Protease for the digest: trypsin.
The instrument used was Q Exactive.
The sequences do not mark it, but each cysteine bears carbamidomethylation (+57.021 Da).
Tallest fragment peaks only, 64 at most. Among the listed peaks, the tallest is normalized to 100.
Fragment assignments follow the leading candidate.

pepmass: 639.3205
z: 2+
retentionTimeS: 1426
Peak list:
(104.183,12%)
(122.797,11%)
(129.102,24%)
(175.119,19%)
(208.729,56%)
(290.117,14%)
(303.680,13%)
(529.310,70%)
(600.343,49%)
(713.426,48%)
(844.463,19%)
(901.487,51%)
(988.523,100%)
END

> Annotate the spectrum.
175.12	y1
529.31	y4
600.34	y5
713.43	y6
844.46	y7
901.49	y8
988.52	y9
290.12	b3

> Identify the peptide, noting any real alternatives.
AAM[Oxidation]SGMLAPEKR
Certainty: very strong, 99%

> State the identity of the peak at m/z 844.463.
The peak at m/z 844.463 belongs to y7, i.e. the last 7 residues (MLAPEKR), charge 1+.

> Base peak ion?
The peak at m/z 988.523 belongs to y9, i.e. the last 9 residues (SGMLAPEKR), charge 1+.

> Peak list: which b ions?
b3.